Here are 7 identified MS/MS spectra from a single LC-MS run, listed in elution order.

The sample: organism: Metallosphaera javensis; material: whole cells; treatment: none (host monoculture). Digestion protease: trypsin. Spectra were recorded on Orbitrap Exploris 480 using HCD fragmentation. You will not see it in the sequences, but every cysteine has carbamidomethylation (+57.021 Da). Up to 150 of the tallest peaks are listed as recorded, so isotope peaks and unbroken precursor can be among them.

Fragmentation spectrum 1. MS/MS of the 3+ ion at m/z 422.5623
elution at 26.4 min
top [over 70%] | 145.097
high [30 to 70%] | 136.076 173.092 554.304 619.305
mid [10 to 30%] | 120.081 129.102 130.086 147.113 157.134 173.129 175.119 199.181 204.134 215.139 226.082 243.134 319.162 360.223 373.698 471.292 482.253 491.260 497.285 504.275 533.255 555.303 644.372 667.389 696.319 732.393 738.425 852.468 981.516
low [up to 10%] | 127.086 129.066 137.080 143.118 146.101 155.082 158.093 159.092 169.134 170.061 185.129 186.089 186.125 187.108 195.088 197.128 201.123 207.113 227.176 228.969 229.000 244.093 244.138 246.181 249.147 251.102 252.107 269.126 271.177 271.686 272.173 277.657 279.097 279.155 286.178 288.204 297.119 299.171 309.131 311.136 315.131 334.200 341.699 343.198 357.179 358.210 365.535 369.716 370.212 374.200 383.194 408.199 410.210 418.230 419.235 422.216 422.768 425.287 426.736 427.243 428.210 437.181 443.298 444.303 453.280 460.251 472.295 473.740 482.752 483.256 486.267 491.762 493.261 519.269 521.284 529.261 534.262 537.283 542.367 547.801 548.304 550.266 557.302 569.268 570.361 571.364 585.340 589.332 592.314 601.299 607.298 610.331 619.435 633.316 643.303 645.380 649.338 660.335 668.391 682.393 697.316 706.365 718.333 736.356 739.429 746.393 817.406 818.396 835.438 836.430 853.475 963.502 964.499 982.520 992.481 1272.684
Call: AK[Methyl]GSLVYDVDGK
Confidence: very likely, 85%
Alternatives: none close
Modifications: methylation on K2
Theoretical neutral mass: 1264.6663 Da
Precursor mass error: -1.0 ppm
What each peak is: imm Y (136.076) | b_5 (471.292) | y_1 (147.113) | y_2 (204.134) | y_1-H2O (129.102) | y_5 (533.255) | y_6 (696.319) | y_3 (319.162) | y_1-NH3 (130.086) | b_6 (570.361) | y_4 (418.230) | a_5 (443.298) | b_2-NH3 (197.128) | b_5 isotope (472.295) | b_4 (358.210) | y_2-H2O (186.125) | b_3-H2O++ (127.086) | imm Y isotope (137.080) | a_6 (542.367) | b_5-H2O (453.280) | y_2-NH3 (187.108) | a_5 isotope (444.303) | b_6 isotope (571.364) | y_5 isotope (534.262) | y_6 isotope (697.316) | b_3 (271.177) | y_4 isotope (419.235)

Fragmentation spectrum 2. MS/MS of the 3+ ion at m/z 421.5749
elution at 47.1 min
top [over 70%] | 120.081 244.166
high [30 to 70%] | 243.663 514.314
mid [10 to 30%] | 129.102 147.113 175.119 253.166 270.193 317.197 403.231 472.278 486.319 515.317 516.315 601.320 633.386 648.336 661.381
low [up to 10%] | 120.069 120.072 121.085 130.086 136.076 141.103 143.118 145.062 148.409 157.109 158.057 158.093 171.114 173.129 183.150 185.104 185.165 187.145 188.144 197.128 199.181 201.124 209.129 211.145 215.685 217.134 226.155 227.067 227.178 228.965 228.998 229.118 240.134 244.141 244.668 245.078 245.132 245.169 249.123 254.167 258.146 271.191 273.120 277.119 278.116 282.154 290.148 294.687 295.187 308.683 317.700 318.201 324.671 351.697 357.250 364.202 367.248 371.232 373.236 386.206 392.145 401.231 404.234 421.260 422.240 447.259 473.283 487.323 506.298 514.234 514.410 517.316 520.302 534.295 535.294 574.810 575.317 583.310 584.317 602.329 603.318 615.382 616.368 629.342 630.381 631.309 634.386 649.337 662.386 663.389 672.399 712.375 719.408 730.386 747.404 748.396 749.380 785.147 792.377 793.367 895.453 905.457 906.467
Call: IRPFFEDLPK via the M+1 peak
Confidence: very likely, 90%
Alternatives: none close
Modifications: none
Theoretical neutral mass: 1260.6867 Da
What each peak is: imm F (120.081) | y_2 (244.166) | b_4 (514.314) | b_2-NH3 (253.166) | a_4 (486.319) | b_3-H2O++ (175.119) | y_1-H2O (129.102) | y_1 (147.113) | y_5 (601.320) | b_4 isotope (515.317) | b_2 (270.193) | b_5 (661.381) | a_5 (633.386) | y_4 (472.278) | y_3 (357.250) | y_2-H2O (226.155) | y_5-H2O (583.310) | imm F isotope (121.085) | y_5 isotope (602.329) | y_1-NH3 (130.086) | b_7 (905.457) | a_4 isotope (487.323) | y_6 (748.396) | y_4 isotope (473.283) | internal LP (211.145) | internal DL-CO (201.124) | internal ED (245.078) | b_5 isotope (662.386) | a_5 isotope (634.386) | internal FED (392.145) | y_9++ (574.810) | internal LP-CO (183.150) | internal FE-CO (249.123) | y_5-H2O isotope (584.317) | internal FE (277.119) | b_2-NH3 isotope (254.167) | b_7 isotope (906.467) | internal DL (229.118) | internal ED-H2O (227.067) | b_3 (367.248) | y_7 (895.453) | b_5 2nd isotope (663.389) | internal RPF (401.231)

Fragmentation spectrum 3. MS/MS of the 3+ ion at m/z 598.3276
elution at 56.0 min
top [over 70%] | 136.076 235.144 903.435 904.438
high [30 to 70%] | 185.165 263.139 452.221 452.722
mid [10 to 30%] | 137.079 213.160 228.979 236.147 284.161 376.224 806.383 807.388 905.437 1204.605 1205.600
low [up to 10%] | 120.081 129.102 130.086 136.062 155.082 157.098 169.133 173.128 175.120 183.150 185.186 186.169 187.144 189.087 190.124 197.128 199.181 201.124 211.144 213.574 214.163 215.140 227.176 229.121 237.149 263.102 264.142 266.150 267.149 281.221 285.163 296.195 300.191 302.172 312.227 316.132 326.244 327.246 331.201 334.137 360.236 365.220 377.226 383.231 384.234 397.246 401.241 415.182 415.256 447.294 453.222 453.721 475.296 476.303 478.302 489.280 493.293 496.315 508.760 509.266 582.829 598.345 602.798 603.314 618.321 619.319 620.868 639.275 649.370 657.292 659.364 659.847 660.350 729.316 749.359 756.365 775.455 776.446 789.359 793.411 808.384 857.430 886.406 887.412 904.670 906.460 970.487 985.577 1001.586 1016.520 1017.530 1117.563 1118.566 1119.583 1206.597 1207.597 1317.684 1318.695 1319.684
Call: YVLVISTLPGMEEGKR via the M+1 peak
Confidence: near certain, 99%
Alternatives: none close
Modifications: none
Theoretical neutral mass: 1790.9601 Da
What each peak is: y_8 (903.435) | imm Y (136.076) | y_8 isotope (904.438) | a_2 (235.144) | b_2 (263.139) | internal VL-CO (185.165) | y_8++ (452.221) | y_8++ isotope (452.722) | y_8 2nd isotope (905.437) | internal VL (213.160) | internal IST-H2O (284.161) | b_3 (376.224) | y_11 isotope (1205.600) | y_7 (806.383) | a_2 isotope (236.147) | y_11 (1204.605) | imm Y isotope (137.079) | y_7 isotope (807.388) | b_2 isotope (264.142) | y_8++ 2nd isotope (453.222) | internal TL-CO (187.144) | y_1 (175.120) | y_10 isotope (1118.566) | y_9 (1016.520) | y_10 (1117.563) | y_9 isotope (1017.530) | y_11 2nd isotope (1206.597) | internal LP-CO (183.150) | internal TL (215.140) | b_3 isotope (377.226) | internal VL-CO isotope (186.169) | y_3 (360.236) | internal IS (201.124) | internal IST (302.172) | y_12 isotope (1318.695) | internal IST-H2O isotope (285.163) | y_4 (489.280) | internal PG (155.082) | y_5 (618.321) | y_9++ isotope (509.266) | internal VL isotope (214.163) | y_8-NH3 (886.406) | y_6 (749.359) | internal LVI (326.244) | b_4 (475.296) | internal ST (189.087) | internal TL-H2O (197.128) | internal IS-CO (173.128) | y_12 (1317.684) | y_9++ (508.760) | a_4 (447.294) | internal VLV (312.227) | internal LP (211.144) | y_8-NH3 isotope (887.412) | internal VIST (401.241) | b_4 isotope (476.303) | internal ISTL (415.256) | b_7 (776.446) | y_8++ 3rd isotope (453.721) | y_7-NH3 (789.359) | a_2 2nd isotope (237.149) | internal VIS (300.191) | y_5 isotope (619.319) | y_7 2nd isotope (808.384) | y_11 3rd isotope (1207.597) | y_11++ (602.798)

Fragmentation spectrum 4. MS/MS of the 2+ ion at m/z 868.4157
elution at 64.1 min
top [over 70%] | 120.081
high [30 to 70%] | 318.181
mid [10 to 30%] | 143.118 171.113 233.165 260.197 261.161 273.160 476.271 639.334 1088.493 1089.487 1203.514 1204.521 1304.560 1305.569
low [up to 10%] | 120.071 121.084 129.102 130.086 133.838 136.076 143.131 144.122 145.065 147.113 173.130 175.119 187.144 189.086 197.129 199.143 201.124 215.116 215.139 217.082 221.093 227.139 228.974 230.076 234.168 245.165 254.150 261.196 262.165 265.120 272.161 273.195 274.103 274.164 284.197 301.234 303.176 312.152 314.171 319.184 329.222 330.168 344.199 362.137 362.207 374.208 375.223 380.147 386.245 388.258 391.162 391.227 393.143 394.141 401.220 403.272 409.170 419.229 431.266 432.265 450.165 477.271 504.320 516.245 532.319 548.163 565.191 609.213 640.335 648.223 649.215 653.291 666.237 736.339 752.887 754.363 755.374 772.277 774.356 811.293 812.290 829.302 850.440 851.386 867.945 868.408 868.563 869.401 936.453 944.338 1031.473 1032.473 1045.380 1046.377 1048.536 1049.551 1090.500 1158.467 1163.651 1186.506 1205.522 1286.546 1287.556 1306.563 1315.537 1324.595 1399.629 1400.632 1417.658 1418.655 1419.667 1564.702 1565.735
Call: GIFLTDGYNDYTDLK via the M+1 peak
Confidence: near certain, 99%
Alternatives: none close
Modifications: none
Theoretical neutral mass: 1733.8148 Da
What each peak is: imm F (120.081) | b_3 (318.181) | y_11 (1304.560) | a_2 (143.118) | y_11 isotope (1305.569) | y_9 (1088.493) | internal IF-CO (233.165) | b_2 (171.113) | y_10 (1203.514) | y_5 (639.334) | internal IF (261.161) | y_10 isotope (1204.521) | y_2 (260.197) | y_4 (476.271) | y_1 (147.113) | imm Y (136.076) | y_12 (1417.658) | y_12 isotope (1418.655) | b_3 isotope (319.184) | y_3 (375.223) | imm F isotope (121.084) | y_6 (754.363) | y_11 2nd isotope (1306.563) | internal LT (215.139) | y_1-H2O (129.102) | y_8 (1031.473) | y_5 isotope (640.335) | y_1-NH3 (130.086) | y_10 2nd isotope (1205.522) | internal YND (393.143) | internal DGYN (450.165) | y_6 isotope (755.374) | internal FLT (362.207) | y_11-NH3 (1287.556) | a_4 (403.272) | y_11-H2O (1286.546) | y_8 isotope (1032.473) | y_12 2nd isotope (1419.667) | internal IF-CO isotope (234.168) | b_4 (431.266) | internal DYT (380.147) | internal LT-CO (187.144) | y_13-NH3++ (774.356) | internal TD (217.082) | internal ND (230.076) | y_12-H2O (1399.629) | y_10-NH3 (1186.506) | internal IF isotope (262.165) | y_8++ (516.245) | internal FLT-H2O (344.199) | y_12-H2O isotope (1400.632) | internal TDG (274.103) | internal LTD (330.168) | b_5 (532.319) | a_2 isotope (144.122) | internal LT-H2O (197.129) | y_7-NH3 (851.386) | y_13 (1564.702) | a_5 (504.320) | internal GY (221.093) | y_4 isotope (477.271) | b_4 isotope (432.265) | internal YT (265.120) | internal DYT-H2O (362.137) | internal TD-CO (189.086)

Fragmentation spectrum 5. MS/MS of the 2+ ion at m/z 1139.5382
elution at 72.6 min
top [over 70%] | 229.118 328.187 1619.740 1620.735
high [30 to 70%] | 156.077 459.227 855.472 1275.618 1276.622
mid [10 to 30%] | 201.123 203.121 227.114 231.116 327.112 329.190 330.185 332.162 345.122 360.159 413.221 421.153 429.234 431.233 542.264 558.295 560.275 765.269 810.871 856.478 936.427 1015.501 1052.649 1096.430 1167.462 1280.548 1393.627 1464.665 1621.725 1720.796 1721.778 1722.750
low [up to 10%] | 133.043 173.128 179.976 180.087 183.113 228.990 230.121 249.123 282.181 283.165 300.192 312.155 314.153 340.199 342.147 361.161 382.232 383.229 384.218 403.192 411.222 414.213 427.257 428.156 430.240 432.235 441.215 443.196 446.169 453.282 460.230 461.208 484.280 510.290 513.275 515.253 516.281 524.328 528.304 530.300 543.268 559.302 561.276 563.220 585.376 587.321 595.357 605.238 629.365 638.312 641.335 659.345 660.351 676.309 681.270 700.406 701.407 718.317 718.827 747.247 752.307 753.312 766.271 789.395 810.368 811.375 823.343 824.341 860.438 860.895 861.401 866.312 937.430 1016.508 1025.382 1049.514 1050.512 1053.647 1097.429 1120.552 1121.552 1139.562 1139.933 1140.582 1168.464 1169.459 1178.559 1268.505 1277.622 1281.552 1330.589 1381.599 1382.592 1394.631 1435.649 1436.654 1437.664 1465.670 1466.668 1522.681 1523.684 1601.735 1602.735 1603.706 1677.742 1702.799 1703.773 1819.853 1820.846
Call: VEVMVTPSCPYCPYAALLAH
Confidence: near certain, 99%
Alternatives: none close
Modifications: only the fixed ones
Theoretical neutral mass: 2277.0632 Da
Precursor mass error: -0.6 ppm
Cleavage: one end was not made by the enzyme
What each peak is: b_3 (328.187) | b_2 (229.118) | y_14 (1619.740) | y_14 isotope (1620.735) | b_4 (459.227) | y_11 (1275.618) | y_8 (855.472) | y_1 (156.077) | y_11 isotope (1276.622) | a_2 (201.123) | internal VM (231.116) | y_14 2nd isotope (1621.725) | y_15 (1720.796) | a_4 (431.233) | internal EVM (360.159) | y_2 (227.114) | internal VM-CO (203.121) | internal MVT (332.162) | y_8 isotope (856.478) | b_3 isotope (329.190) | internal CPY (421.153) | internal VMV (330.185) | internal PSC-H2O (327.112) | y_9 (1015.501) | b_5 (558.295) | internal PSCPYC (765.269) | y_14++ isotope (810.871) | internal PSC (345.122) | y_14++ (810.368) | y_13 (1522.681) | b_4 isotope (460.230) | y_13 isotope (1523.684) | internal PYAALL (629.365) | y_12 isotope (1436.654) | internal MVT-H2O (314.153) | b_6 (659.345) | y_3 (340.199) | y_11 2nd isotope (1277.622) | y_12 (1435.649) | y_6 (595.357) | internal PYAAL (516.281) | a_5 (530.300) | b_2 isotope (230.121) | b_6-H2O (641.335) | y_15++ isotope (861.401) | y_4 (453.282) | y_16 isotope (1820.846) | internal PYCPYA (752.307) | y_14-H2O isotope (1602.735) | y_9 isotope (1016.508) | y_16 (1819.853) | y_14-H2O (1601.735) | internal EVM-H2O (342.147) | internal PSCPY (605.238) | b_4-H2O (441.215) | internal TPSC (446.169) | y_15++ (860.895) | imm C(cam) (133.043) | internal PYCPY (681.270) | y_11++ (638.312) | a_4 isotope (432.235) | y_12 2nd isotope (1437.664) | internal PSCPYC isotope (766.271) | a_3 (300.192) | y_14++ 2nd isotope (811.375) | b_6 isotope (660.351) | b_5 isotope (559.302) | y_10 (1178.559) | internal PYCPYA isotope (753.312) | internal EVM isotope (361.161)

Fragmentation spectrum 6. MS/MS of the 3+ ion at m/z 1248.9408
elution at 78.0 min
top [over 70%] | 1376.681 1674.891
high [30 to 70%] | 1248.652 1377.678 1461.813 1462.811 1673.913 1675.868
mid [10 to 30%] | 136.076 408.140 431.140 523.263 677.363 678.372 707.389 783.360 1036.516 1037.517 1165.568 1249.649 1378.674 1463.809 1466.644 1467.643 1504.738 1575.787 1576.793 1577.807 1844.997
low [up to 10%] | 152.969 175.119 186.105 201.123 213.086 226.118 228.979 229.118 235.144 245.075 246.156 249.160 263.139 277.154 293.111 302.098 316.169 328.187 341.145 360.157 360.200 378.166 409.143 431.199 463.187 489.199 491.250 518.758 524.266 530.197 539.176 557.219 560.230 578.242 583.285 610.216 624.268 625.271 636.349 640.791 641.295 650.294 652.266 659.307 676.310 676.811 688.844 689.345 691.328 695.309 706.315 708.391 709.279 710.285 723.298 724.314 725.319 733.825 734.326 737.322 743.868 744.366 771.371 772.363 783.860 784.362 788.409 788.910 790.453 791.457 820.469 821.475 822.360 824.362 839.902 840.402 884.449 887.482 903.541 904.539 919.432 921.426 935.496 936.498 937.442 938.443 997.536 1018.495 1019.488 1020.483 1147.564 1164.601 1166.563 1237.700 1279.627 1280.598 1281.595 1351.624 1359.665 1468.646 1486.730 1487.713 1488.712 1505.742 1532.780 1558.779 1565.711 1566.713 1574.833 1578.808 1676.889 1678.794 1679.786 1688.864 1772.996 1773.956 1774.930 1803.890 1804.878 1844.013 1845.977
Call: FPQNYSSLVEDADVLYVDIAQPDQTDIAIYNAR via the M+1 peak
Confidence: very likely, 90%
Alternatives: PFQNYSSLVEDADVLYVDIAQPDQTDIAIYNAR via the M+1 peak (long shot, 10%)
Two adjacent residues could be the other way round.
Modifications: none
Theoretical neutral mass: 3742.8003 Da
What each peak is for the first candidate: y_12 (1376.681) | y_12 isotope (1377.678) | b_13 (1466.644) | y_14 (1575.787) | b_9 (1036.516) | y_14 isotope (1576.793) | imm Y (136.076) | y_4 (523.263) | b_13 isotope (1467.643) | y_12 2nd isotope (1378.674) | y_6 (707.389) | y_13 (1504.738) | b_9 isotope (1037.517) | internal EDAD (431.140) | y_14 2nd isotope (1577.807) | y_10 (1164.601) | y_7 (820.469) | internal YVD (378.166) | b_14 (1565.711) | b_8 (937.442) | y_13-NH3 (1487.713) | y_1 (175.119) | y_13 isotope (1505.742) | y_5 (636.349) | b_5 (650.294) | y_8 (935.496) | b_14 isotope (1566.713) | y_12++ (688.844) | internal DAD (302.098) | internal DVLY (491.250) | y_16 (1803.890) | internal PDQTD (557.219) | y_13-H2O++ (743.868) | b_15 (1678.794) | y_3 (360.200) | y_13-NH3 isotope (1488.712) | y_16 isotope (1804.878) | y_12++ isotope (689.345) | y_11 (1279.627) | b_15 isotope (1679.786) | b_9-NH3 (1019.488) | b_13 2nd isotope (1468.646) | y_7 isotope (821.475) | internal QPD (341.145) | b_8 isotope (938.443) | y_13-H2O++ isotope (744.366) | b_9-H2O (1018.495) | internal DVL (328.187) | y_4 isotope (524.266) | b_6 (737.322) | y_6 isotope (708.391) | y_12-NH3 (1359.665) | b_12 (1351.624) | y_14 3rd isotope (1578.808) | y_13-H2O (1486.730) | b_7 (824.362) | y_2 (246.156) | b_8-H2O (919.432) | b_9-NH3 isotope (1020.483) | y_8 isotope (936.498) | y_15 (1688.864)

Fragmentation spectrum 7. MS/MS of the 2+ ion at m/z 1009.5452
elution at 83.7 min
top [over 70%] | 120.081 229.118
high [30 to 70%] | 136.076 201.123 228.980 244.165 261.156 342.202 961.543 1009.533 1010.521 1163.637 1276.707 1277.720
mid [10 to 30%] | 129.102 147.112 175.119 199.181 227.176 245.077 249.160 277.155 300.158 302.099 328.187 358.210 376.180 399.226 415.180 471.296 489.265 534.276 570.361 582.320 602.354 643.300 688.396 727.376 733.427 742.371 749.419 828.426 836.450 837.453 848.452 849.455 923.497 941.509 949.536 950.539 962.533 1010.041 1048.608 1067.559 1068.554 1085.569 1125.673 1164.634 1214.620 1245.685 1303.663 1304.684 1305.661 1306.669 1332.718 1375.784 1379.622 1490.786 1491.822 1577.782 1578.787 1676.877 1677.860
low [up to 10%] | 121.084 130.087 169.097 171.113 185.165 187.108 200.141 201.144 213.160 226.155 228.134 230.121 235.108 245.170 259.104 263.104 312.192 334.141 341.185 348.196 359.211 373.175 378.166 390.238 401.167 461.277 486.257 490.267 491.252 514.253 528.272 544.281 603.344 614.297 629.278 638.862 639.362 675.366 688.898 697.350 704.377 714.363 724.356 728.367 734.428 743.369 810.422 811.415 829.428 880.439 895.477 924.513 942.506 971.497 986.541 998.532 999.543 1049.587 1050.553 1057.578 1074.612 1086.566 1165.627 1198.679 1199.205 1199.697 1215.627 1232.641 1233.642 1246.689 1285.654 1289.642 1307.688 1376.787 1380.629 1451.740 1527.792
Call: DLLGEDVIDVLSFLLDNK
Confidence: very likely, 90%
Alternatives: none close
Modifications: none
Theoretical neutral mass: 2017.0619 Da
Precursor mass error: +6.9 ppm
What each peak is: imm F (120.081) | b_2 (229.118) | prec++ (1009.533) | a_2 (201.123) | y_2 (261.156) | y_10 (1163.637) | y_11 (1276.707) | y_11 isotope (1277.720) | b_3 (342.202) | y_10 isotope (1164.634) | y_7 (836.450) | y_8 (949.536) | y_3 (376.180) | y_1-H2O (129.102) | internal LGED (415.180) | y_4 (489.265) | y_15 (1676.877) | y_1 (147.112) | y_5 (602.354) | y_13 (1490.786) | b_7 (742.371) | y_7 isotope (837.453) | b_6 (643.300) | y_10++ (582.320) | internal ED (245.077) | internal GED (302.099) | internal LL (227.176) | prec++ isotope (1010.041) | y_12++ (688.396) | b_4 (399.226) | y_9 (1048.608) | internal LGE (300.158) | y_8 isotope (950.539) | internal DVI (328.187) | y_6 (749.419) | y_12 (1375.784) | internal LL-CO (199.181) | internal VI (213.160) | y_14++ (810.422) | internal SF (235.108) | y_11++ (638.862) | y_12 isotope (1376.787) | y_1-NH3 (130.087) | a_7 (714.363) | internal LSFL (461.277) | b_5 (528.272) | y_4 isotope (490.267) | y_11++ isotope (639.362) | y_16++ (895.477) | b_7-H2O (724.356) | internal VI-CO (185.165) | b_2 isotope (230.121) | internal GEDV (401.167) | imm F isotope (121.084) | y_12++ isotope (688.898) | b_7 isotope (743.369) | internal LG (171.113)